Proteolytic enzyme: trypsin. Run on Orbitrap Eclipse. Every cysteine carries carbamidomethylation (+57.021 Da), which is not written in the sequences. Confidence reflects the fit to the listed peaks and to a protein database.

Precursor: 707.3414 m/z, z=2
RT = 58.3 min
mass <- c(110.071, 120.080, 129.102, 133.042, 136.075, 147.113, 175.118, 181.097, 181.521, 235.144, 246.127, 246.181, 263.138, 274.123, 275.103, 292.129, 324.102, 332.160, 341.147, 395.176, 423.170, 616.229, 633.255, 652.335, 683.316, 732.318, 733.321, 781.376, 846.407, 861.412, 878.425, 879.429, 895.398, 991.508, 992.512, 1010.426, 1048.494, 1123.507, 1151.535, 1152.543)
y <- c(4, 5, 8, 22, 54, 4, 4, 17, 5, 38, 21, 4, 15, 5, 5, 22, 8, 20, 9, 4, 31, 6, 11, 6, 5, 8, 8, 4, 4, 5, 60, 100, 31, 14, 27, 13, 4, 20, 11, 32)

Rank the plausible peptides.
* VYCLPENYEVK (0.99)

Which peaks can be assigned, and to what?
* 129.102 = y1-H2O
* 133.042 = immonium C(cam)
* 136.075 = immonium Y
* 147.113 = y1
* 235.144 = a2
* 246.181 = y2
* 263.138 = b2
* 341.147 = int PEN
* 395.176 = a3
* 423.170 = b3
* 633.255 = int PENYE
* 652.335 = y5
* 732.318 = int PENYEV
* 781.376 = y6
* 861.412 = y7-NH3
* 878.425 = y7
* 991.508 = y8
* 1151.535 = y9

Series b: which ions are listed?
b2 and b3.

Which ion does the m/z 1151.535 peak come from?
Peak m/z 1151.535 -> y9: the last 9 residues (CLPENYEVK), charge 1+.